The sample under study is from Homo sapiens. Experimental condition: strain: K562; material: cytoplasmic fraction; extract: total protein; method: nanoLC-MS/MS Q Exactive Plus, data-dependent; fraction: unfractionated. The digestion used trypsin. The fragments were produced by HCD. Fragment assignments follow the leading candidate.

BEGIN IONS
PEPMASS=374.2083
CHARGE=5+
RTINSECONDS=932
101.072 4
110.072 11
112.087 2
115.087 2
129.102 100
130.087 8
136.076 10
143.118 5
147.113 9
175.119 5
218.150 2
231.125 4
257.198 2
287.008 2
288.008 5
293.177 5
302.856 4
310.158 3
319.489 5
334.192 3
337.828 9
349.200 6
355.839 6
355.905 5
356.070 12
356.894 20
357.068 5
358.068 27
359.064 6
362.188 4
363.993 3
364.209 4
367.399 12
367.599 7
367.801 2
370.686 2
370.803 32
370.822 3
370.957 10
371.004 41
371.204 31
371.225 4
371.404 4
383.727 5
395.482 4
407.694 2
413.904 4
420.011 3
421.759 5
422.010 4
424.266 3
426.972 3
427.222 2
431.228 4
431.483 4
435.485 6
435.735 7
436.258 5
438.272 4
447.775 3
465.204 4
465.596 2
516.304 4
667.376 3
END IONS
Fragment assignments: 101.072 [imm. Q]; 110.072 [imm. H]; 129.102 [y1-H2O]; 130.087 [y1-NH3]; 136.076 [imm. Y]; 147.113 [y1]; 257.198 [y2-H2O]; 334.192 [y5++]; 370.803 [parent-NH3^5]; 371.004 [parent-NH3^5 iso1]; 371.204 [parent-NH3^5 iso2]; 371.404 [parent-NH3^5 iso3]; 383.727 [y6++]; 438.272 [y3]; 447.775 [y7++]; 516.304 [y8++]; 667.376 [y5]
Suggested sequence: KC(cam)GKHQPHKVTQYKK [probable, 90%]
Modified residues: carbamidomethylation on C2
Calculated monoisotopic mass: 1866.0047 Da
Intensity explained: 52%